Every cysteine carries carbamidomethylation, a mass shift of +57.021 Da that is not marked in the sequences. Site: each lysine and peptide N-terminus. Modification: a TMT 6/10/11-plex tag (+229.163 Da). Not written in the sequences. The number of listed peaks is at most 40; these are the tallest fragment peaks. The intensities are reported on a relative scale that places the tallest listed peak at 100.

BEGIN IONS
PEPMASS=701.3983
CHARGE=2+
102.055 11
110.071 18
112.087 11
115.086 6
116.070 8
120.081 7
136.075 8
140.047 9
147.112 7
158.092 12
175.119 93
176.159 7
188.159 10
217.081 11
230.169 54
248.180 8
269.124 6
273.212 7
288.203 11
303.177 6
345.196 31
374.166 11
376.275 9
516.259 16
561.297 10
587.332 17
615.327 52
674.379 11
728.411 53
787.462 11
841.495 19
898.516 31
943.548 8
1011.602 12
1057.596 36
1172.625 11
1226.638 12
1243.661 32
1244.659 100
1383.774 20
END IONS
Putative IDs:
  DNGVIIGLSER, near certain
Modified residues: only the fixed ones; Molecular formula: C57[13C]4H105N16[15N]O20; Precursor mass error: -0.4 ppm; Explained intensity: 63%; Bonds covered: 9 of 10; Source protein: Tripeptidyl-peptidase 2 (NEMVEDRAFT_v1g176183, A7T1C0); Species: Nematostella vectensis
Peak identities: imm(E) at 102.055, imm(R-NH3) at 112.087, y1-NH3 at 158.092, y1 at 175.119, internal SE at 217.081, cleaved tag at 230.169, b1 at 345.196, y3-NH3 at 374.166, b3 at 516.259, y5 at 561.297, a4 at 587.332, b4 at 615.327, y6 at 674.379, b5 at 728.411, y7 at 787.462, b6 at 841.495, b7 at 898.516, y9 at 943.548, b8 at 1011.602, y10 at 1057.596

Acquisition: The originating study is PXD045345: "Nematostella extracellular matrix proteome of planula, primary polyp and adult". Biological source: Nematostella vectensis. Sample details: material: decellularized mesoglea (extracellular matrix). The proteins had been digested by trypsin. Spectrometer: Q Exactive.